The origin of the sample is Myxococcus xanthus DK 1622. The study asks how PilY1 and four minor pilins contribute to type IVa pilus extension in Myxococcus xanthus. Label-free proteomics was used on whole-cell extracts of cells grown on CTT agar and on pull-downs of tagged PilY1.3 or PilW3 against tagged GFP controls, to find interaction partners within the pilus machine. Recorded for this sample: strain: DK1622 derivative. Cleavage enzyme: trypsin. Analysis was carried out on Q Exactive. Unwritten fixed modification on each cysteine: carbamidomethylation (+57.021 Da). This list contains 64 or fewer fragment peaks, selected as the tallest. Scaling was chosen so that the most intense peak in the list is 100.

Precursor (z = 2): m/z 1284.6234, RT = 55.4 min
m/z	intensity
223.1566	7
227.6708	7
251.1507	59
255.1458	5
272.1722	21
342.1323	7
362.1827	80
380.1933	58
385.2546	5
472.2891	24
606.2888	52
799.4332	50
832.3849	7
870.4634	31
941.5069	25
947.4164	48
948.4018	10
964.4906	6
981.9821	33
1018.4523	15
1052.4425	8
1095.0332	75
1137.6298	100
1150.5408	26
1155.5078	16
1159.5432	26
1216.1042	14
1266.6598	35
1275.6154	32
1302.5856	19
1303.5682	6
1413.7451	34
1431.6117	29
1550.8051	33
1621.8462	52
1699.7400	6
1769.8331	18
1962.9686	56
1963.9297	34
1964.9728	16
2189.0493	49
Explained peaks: 272.17 [y2]; 385.25 [y3]; 472.29 [y4]; 799.43 [y7]; 870.46 [y8]; 941.51 [y9]; 1137.63 [y11]; 1266.66 [y12]; 1413.75 [y13]; 1550.81 [y14]; 1621.85 [y15]; 1962.97 [y18]; 981.98 [y18^2]; 2189.05 [y20]; 1095.03 [y20^2]; 1159.54 [y21^2]; 1216.10 [y22^2]; 251.15 [b2]; 380.19 [b3]; 606.29 [b5]; 832.38 [b7]; 947.42 [b8]; 1018.45 [b9]; 1155.51 [b10]; 1302.59 [b11]; 1431.61 [b12]; 1769.83 [b16]; 255.15 [y2-NH3]; 1150.54 [y21-H2O^2]; 362.18 [b3-H2O]; 223.16 [a2]; 1275.62 [precursor-H2O^2]; 342.13 [PED internal]
Putative IDs:
  HLEPEPEDAHFEPVAAPTESLPR, probability 0.99
Molecular formula: C114H170N30O38
Calculated mass: 2567.2292 Da
Intensity explained: 92%
Cleavages seen: 16 of 22
Source protein: Ribonuclease, Rne/Rng family (MXAN_5640, Q1D0P4)
Position in protein: 117-139